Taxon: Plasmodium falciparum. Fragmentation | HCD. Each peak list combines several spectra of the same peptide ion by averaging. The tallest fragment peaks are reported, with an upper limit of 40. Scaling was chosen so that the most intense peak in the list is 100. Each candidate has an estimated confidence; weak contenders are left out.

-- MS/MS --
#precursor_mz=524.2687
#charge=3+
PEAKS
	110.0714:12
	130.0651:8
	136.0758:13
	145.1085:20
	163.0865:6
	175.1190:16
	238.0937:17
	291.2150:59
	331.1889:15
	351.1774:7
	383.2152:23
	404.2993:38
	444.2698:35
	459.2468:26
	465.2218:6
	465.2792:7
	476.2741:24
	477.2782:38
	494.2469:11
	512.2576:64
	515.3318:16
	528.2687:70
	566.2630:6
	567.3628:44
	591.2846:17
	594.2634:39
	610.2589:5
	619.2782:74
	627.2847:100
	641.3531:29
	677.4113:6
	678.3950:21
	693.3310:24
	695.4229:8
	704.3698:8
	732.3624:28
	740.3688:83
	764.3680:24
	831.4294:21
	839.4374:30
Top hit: [iTRAQ4plex]-WQC[Carbamidomethyl]IVLDEAHR (prob. 99%)
PTMs: an iTRAQ 4-plex tag on the N-terminus and carbamidomethylation on C3; Elemental formula: C66[13C]3H107N20[15N]O19S; Share of listed intensity explained: 50%
Explained peaks: 110.0714 imm H, 145.1085 intact tag, 175.1190 y1, 331.1889 b1, 383.2152 y3, 459.2468 b2, 494.2469 y4-18, 512.2576 y4, 591.2846 a3, 610.2589 y5-17, 619.2782 b3, 627.2847 y5, 704.3698 a4, 732.3624 b4, 740.3688 y6, 831.4294 b5, 839.4374 y7